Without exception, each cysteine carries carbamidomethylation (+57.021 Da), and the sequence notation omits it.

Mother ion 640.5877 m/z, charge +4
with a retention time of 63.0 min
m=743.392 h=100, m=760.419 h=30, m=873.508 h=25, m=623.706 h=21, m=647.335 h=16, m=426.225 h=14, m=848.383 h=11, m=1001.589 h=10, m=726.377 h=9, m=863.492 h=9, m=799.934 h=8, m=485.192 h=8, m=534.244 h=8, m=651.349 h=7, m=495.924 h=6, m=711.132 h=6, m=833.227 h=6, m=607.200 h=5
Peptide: KDS(+79.97)IPQVLLPEEEKLIIEETR, strong, 90%
Calculated mass: 2558.3245 Da
Order not fixed by the main ion series: K1-V7, P10-E13, E18-R21
Fragment matches:
495.924 y12+++
534.244 y4
647.335 y5
651.349 b6-H3PO4
743.392 y12++
760.419 y6
799.934 y13++
848.383 b7
863.492 b8-H3PO4
873.508 y7
1001.589 y8

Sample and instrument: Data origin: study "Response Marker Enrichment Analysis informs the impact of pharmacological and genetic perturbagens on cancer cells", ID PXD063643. The sample material stems from Homo sapiens. Recorded for this sample: strain: HL-60; material: acute myeloid leukaemia cell line cells; health: acute myeloid leukaemia; treatment: cytarabine; dose: 2 µM; time: 2 h; extract: phosphopeptide enrichment (TiO2). Digest: trypsin. What were the spectra measured on? Q Exactive.